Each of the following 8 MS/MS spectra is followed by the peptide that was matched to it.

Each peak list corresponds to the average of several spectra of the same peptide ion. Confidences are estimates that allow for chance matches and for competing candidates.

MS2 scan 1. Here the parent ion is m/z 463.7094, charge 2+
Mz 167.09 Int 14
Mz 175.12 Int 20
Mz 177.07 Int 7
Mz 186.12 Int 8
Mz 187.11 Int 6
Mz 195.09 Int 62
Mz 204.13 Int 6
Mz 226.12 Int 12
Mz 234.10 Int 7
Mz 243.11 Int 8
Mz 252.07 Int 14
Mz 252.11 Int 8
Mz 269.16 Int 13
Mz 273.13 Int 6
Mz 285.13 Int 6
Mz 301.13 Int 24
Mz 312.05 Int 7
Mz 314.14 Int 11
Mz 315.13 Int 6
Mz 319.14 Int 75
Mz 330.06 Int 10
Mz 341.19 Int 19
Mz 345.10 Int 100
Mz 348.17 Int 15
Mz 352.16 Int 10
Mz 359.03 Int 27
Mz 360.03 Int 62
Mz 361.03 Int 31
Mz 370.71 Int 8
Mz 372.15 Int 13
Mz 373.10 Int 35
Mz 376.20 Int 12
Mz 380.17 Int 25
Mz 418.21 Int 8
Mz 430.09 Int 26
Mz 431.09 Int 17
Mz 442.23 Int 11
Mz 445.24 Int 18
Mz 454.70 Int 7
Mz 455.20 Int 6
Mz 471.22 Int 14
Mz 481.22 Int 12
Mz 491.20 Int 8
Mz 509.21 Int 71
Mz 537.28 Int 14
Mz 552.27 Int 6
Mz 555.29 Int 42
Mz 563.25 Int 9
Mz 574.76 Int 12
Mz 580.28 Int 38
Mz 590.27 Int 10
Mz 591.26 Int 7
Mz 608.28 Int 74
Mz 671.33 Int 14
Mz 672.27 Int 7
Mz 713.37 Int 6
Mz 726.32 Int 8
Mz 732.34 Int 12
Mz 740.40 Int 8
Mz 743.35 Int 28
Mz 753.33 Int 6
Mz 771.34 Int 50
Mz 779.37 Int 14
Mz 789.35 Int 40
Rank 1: HGGQEVYH [high, 99%]
Mods: none | Formula: C40H55N13O13 | Source protein: Purine nucleoside phosphoramidase (hinT, P0ACE7) | Residues: 92-99 | Protein's organism: Escherichia coli
Fragment annotation: 167.09 is a(2); 195.09 is b(2); 234.10 is b(3)-H2O; 243.11 is GGQ internal; 252.11 is b(3); 301.13 is y(2)-H2O; 315.13 is GQE internal; 319.14 is y(2); 372.15 is GGQE internal; 380.17 is b(4); 418.21 is y(3); 454.70 is p-H2O++; 455.20 is p-NH3++; 481.22 is a(5); 491.20 is b(5)-H2O; 509.21 is b(5); 580.28 is a(6); 590.27 is b(6)-H2O; 591.26 is b(6)-NH3; 608.28 is b(6); 732.34 is y(6); 743.35 is a(7); 753.33 is b(7)-H2O; 771.34 is b(7); 789.35 is y(7)

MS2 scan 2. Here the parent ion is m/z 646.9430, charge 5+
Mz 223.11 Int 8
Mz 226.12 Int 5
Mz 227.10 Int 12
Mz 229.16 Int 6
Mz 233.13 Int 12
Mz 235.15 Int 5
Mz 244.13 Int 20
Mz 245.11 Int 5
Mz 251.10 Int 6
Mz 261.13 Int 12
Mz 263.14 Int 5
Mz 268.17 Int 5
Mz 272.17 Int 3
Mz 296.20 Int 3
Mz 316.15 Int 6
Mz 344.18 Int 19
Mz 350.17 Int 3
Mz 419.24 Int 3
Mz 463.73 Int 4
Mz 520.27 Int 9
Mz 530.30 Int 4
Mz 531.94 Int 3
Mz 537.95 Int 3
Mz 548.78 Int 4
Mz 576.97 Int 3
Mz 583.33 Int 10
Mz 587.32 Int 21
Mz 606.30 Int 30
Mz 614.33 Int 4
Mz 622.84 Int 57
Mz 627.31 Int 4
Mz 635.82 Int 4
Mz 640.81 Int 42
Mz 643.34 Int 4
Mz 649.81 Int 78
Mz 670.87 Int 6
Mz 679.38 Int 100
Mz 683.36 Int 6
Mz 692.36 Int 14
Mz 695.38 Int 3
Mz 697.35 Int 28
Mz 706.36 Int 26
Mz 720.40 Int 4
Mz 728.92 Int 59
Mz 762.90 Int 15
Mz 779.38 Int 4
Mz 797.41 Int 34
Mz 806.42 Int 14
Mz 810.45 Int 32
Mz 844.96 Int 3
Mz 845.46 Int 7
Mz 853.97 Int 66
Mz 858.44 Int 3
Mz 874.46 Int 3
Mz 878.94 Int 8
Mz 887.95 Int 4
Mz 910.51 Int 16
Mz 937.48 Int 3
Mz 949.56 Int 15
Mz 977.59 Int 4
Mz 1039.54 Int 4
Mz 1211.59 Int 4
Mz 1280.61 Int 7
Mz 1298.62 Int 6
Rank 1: HNERLEFLGDSILSYVIANALYHRFPR [high, 99%]
Mods: none | Formula: C148H224N42O40 | Source protein: Ribonuclease 3 (rnc, P0A7Y0) | Residues: 36-62 | Protein's organism: Escherichia coli
Fragment annotation: 223.11 is SY-CO internal; 235.15 is YV-CO internal; 251.10 is SY internal; 263.14 is YV internal; 272.17 is y(2); 316.15 is DSI internal; 350.17 is SYV internal; 419.24 is y(3); 463.73 is b(7)++; 520.27 is b(8)++; 530.30 is y(8)++; 537.95 is b(14)+++; 548.78 is b(9)++; 587.32 is y(9)++; 606.30 is b(10)++; 614.33 is y(10)-NH3++; 622.84 is y(10)++; 640.81 is b(11)-H2O++; 643.34 is p-H2O^5; 649.81 is b(11)++; 670.87 is y(11)-NH3++; 679.38 is y(11)++; 695.38 is y(5)-NH3; 697.35 is b(12)-H2O++; 706.36 is b(12)++; 720.40 is y(12)-NH3++; 728.92 is y(12)++; 762.90 is b(13)++; 779.38 is b(6); 797.41 is b(14)-H2O++; 806.42 is b(14)++; 810.45 is y(13)++; 844.96 is y(14)-H2O++; 845.46 is y(14)-NH3++; 853.97 is y(14)++; 858.44 is y(6)-NH3; 878.94 is b(15)-H2O++; 887.95 is b(15)++; 910.51 is y(15)++; 937.48 is b(16)++; 1039.54 is b(8); 1211.59 is b(10); 1280.61 is b(11)-H2O; 1298.62 is b(11)

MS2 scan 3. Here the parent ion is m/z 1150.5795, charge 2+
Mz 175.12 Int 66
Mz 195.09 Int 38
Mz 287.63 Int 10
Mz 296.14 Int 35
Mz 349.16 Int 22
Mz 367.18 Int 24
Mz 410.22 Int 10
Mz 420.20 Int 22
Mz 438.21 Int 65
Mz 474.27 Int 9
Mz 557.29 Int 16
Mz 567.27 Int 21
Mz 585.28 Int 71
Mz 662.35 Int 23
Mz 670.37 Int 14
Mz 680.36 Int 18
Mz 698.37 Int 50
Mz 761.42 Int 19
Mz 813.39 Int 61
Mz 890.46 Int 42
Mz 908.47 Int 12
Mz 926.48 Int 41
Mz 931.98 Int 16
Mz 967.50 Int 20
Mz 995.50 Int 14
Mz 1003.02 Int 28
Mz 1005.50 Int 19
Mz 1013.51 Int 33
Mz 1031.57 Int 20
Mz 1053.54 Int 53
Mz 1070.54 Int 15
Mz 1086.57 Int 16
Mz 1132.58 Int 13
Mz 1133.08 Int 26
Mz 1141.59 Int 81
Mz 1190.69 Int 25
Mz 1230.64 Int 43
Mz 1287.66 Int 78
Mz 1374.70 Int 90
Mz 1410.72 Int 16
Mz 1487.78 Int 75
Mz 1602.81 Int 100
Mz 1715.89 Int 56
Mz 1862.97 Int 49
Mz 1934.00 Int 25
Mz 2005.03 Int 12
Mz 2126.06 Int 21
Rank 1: GHTAAFIDLSGPKDEVSTALDR [high, 99%]
Mods: none | Formula: C99H158N28O35
Fragment annotation: 175.12 is y(1); 195.09 is b(2); 296.14 is b(3); 349.16 is b(4)-H2O; 367.18 is b(4); 410.22 is a(5); 420.20 is b(5)-H2O; 438.21 is b(5); 474.27 is y(4); 557.29 is a(6); 567.27 is b(6)-H2O; 585.28 is b(6); 662.35 is y(6); 670.37 is a(7); 680.36 is b(7)-H2O; 698.37 is b(7); 761.42 is y(7); 813.39 is b(8); 890.46 is y(8); 908.47 is b(9)-H2O; 926.48 is b(9); 931.98 is y(17)++; 967.50 is y(18)++; 995.50 is b(10)-H2O; 1003.02 is y(19)++; 1005.50 is y(9); 1013.51 is b(10); 1053.54 is y(20)++; 1070.54 is b(11); 1141.59 is p-H2O++; 1230.64 is y(11); 1287.66 is y(12); 1374.70 is y(13); 1410.72 is b(14); 1487.78 is y(14); 1602.81 is y(15); 1715.89 is y(16); 1862.97 is y(17); 1934.00 is y(18); 2005.03 is y(19); 2126.06 is b(21)

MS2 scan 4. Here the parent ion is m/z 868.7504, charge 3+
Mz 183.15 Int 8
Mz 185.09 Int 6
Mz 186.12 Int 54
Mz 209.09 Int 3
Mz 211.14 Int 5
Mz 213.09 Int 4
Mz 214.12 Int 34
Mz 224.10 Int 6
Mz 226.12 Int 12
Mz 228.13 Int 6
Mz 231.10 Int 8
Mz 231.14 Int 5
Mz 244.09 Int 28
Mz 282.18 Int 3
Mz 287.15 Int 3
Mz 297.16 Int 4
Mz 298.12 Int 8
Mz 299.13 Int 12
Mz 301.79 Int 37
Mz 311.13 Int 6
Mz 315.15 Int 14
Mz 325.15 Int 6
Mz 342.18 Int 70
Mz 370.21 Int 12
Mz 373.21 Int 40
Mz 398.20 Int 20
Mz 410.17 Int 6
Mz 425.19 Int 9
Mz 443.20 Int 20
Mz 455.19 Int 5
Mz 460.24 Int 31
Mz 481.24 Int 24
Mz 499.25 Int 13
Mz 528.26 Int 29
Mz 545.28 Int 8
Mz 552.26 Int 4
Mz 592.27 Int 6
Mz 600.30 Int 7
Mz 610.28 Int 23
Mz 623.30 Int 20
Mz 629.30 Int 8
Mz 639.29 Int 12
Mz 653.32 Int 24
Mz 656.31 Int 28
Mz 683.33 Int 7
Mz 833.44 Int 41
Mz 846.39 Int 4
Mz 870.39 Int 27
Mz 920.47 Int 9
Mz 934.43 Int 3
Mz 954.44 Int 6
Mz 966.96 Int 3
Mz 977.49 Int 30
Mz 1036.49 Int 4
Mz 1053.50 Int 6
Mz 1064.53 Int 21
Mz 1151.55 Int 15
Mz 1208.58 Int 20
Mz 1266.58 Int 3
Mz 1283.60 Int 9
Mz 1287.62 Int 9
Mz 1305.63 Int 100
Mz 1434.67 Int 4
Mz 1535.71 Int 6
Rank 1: HVFWQASGGVTEPGSSGSPIYSPEK [high, 99%]
Mods: none | Formula: C117H170N30O38
Fragment annotation: 214.12 is GGV internal; 373.21 is y(3); 460.24 is y(4); 623.30 is y(5); 653.32 is y(13)++; 833.44 is y(7); 920.47 is y(8); 977.49 is y(9); 1064.53 is y(10); 1151.55 is y(11); 1208.58 is y(12); 1287.62 is y(13)-H2O; 1305.63 is y(13); 1434.67 is y(14); 1535.71 is y(15)

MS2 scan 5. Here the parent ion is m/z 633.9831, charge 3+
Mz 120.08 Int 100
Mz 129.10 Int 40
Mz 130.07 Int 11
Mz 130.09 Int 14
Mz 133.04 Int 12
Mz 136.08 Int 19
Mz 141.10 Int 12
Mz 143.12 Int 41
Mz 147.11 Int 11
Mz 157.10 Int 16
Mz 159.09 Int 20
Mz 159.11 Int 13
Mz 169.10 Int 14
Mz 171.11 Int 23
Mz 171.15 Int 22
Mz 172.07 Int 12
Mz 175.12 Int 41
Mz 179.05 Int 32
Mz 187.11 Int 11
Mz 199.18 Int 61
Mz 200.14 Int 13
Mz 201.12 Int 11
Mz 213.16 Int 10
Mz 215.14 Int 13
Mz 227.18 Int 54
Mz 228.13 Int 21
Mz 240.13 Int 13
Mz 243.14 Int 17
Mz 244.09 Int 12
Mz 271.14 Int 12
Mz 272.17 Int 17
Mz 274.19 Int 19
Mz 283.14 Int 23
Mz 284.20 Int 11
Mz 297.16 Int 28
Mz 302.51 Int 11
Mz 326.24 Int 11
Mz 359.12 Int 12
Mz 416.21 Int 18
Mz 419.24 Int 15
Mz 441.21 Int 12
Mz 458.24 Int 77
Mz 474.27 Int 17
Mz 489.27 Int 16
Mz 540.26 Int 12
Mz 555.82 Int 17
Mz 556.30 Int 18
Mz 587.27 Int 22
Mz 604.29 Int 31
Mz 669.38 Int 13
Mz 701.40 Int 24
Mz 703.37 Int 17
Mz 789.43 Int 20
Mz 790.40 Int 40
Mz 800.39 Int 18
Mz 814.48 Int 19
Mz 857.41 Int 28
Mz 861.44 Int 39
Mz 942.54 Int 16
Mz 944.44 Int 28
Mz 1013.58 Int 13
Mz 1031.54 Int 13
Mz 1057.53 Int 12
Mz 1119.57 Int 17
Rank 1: GVFPGQWAISGGGVEPGER [fairly high, 90%]
Mods: none | Formula: C85H126N24O26 | Source protein: Nucleoside triphosphatase NudI (nudI, P52006) | Residues: 27-45 | Protein's organism: Escherichia coli
Fragment annotation: 120.08 is F immonium; 129.10 is a(2); 157.10 is b(2); 159.09 is W immonium; 172.07 is GGG internal; 175.12 is y(1); 271.14 is GGGV internal; 283.14 is PGQ internal; 441.21 is y(4)-NH3; 458.24 is b(5); 540.26 is PGQWA internal; 587.27 is y(5); 790.40 is y(16)-NH3++; 800.39 is y(8); 857.41 is y(9); 944.44 is y(10); 1057.53 is y(11)

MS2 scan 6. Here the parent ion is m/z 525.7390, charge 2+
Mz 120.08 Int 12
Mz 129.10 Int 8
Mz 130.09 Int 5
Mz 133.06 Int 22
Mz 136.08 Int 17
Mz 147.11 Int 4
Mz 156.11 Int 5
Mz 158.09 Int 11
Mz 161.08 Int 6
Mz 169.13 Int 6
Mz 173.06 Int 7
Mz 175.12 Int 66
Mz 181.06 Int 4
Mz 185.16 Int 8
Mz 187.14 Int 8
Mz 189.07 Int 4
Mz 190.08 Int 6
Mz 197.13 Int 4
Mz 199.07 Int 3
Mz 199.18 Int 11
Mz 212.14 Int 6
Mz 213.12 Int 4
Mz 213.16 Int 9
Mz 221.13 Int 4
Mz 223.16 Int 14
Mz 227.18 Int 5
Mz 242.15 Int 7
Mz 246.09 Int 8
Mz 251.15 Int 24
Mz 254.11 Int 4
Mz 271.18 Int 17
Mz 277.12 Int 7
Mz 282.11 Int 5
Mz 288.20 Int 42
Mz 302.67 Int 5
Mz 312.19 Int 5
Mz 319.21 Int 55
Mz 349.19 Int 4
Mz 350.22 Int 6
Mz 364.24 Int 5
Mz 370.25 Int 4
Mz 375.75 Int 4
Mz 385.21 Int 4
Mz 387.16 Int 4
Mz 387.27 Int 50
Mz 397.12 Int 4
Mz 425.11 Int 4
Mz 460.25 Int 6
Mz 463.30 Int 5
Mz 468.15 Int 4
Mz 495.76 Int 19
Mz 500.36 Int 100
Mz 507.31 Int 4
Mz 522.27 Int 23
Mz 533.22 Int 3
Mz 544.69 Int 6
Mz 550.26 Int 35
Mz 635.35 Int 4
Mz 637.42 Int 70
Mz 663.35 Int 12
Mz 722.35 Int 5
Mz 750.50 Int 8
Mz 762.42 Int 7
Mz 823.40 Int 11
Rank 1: GMMNVLQSGN [fairly high, 90%]
Mods: none | Formula: C41H71N13O15S2 | Source protein: Flagellar basal body rod protein FlgB (flgB, P0ABW9) | Residues: 129-138 | Protein's organism: Escherichia coli
Fragment annotation: 133.06 is y(1); 161.08 is a(2); 173.06 is y(2)-NH3; 189.07 is b(2); 190.08 is y(2); 277.12 is y(3); 387.16 is y(4)-H2O; 533.22 is b(5)

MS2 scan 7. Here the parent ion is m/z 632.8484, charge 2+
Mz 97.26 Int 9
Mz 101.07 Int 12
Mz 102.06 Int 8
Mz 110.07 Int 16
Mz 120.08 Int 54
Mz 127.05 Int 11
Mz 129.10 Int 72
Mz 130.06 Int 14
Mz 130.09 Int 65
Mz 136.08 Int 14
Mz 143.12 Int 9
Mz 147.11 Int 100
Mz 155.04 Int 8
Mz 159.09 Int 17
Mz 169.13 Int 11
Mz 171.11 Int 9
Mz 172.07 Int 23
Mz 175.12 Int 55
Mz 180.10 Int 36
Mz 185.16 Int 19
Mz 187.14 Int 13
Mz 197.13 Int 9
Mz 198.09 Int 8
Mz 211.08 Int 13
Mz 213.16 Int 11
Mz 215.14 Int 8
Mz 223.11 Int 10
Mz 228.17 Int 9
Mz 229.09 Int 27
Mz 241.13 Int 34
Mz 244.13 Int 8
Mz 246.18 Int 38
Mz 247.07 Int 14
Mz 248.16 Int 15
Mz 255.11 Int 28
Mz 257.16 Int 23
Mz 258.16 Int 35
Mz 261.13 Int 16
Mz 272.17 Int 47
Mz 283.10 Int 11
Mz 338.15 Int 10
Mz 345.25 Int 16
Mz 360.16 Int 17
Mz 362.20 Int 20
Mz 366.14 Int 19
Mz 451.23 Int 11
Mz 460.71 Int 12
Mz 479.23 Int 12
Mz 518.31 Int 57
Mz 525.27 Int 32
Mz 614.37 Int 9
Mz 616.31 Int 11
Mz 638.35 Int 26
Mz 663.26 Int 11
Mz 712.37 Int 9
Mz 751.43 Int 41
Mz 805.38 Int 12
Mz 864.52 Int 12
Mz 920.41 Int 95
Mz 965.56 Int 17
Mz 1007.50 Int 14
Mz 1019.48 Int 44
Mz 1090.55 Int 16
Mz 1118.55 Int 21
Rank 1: GNGATILLYNTK [high, 99%]
Mods: none | Formula: C56H93N15O18 | Source protein: GDP-mannose pyrophosphatase (nudK, P37128) | Residues: 45-56 | Protein's organism: Escherichia coli
Fragment annotation: 129.10 is y(1)-H2O; 130.09 is y(1)-NH3; 136.08 is Y immonium; 147.11 is y(1); 155.04 is b(2)-NH3; 172.07 is b(2); 211.08 is b(3)-H2O; 229.09 is b(3); 248.16 is y(2); 283.10 is b(4)-NH3; 362.20 is y(3); 525.27 is y(4); 638.35 is y(5); 751.43 is y(6); 864.52 is y(7); 965.56 is y(8)

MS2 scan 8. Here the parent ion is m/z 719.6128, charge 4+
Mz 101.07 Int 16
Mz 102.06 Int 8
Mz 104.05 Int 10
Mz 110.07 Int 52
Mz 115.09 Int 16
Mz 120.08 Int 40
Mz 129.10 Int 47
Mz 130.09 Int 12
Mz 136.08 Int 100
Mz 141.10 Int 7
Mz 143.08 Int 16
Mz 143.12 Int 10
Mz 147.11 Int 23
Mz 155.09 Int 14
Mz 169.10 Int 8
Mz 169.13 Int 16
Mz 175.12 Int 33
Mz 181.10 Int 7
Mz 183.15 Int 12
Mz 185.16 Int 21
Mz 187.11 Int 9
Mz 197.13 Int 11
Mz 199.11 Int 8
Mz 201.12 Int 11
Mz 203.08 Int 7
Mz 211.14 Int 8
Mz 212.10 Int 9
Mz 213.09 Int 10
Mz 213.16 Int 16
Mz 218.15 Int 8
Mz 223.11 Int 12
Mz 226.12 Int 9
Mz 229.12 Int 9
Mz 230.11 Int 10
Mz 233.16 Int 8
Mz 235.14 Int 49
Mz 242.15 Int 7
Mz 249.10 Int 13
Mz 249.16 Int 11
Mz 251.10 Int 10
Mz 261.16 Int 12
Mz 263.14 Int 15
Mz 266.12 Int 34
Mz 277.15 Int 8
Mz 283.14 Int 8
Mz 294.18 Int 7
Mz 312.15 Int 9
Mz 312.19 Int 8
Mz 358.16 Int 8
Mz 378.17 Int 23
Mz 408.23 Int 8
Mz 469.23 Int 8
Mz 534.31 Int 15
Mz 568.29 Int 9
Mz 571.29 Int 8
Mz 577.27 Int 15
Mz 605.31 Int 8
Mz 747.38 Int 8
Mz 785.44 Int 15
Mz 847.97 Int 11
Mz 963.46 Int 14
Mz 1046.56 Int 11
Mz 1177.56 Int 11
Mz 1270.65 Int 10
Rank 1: HQPDVIGLQETKVHDDMFPLEEVAK [fairly high, 90%]
Mods: none | Formula: C127H199N33O41S | Source protein: Exodeoxyribonuclease III (xthA, P09030) | Residues: 25-49 | Protein's organism: Escherichia coli
Fragment annotation: 101.07 is Q immonium; 102.06 is E immonium; 104.05 is M immonium; 110.07 is H immonium; 120.08 is F immonium; 129.10 is y(1)-H2O; 130.09 is y(1)-NH3; 147.11 is y(1); 201.12 is y(2)-NH3; 218.15 is y(2); 249.10 is b(2)-NH3; 266.12 is b(2); 312.15 is PDV internal; 358.16 is EEV internal; 469.23 is PLEE internal; 568.29 is PLEEV internal; 577.27 is b(5); 747.38 is b(7); 785.44 is y(7); 963.46 is b(17)-H2O++

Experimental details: Taxon: Escherichia coli. MS2 fragmentation method: HCD.